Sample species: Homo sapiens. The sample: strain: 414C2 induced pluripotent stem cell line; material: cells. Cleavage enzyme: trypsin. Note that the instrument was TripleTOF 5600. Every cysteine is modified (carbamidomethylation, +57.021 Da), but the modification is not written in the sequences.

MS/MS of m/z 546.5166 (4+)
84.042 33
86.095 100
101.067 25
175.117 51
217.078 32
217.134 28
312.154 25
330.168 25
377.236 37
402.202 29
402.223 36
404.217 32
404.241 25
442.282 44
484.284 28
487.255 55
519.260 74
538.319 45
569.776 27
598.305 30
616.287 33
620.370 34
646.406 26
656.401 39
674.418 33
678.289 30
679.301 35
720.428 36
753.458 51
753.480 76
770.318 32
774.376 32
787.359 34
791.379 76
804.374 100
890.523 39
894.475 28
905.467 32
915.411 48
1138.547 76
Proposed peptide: EDVQHSIITDLQNGNDQTR
Reliability: 0.60
Interpreted peaks: 86.095 -> imm. L/I, 175.117 -> y1, 217.078 -> a2, 330.168 -> internal ITD, 519.260 -> y4, 569.776 -> b10++, 678.289 -> b6-H2O, 791.379 -> b7-H2O, 804.374 -> y7, 915.411 -> y8-NH3, 1138.547 -> b10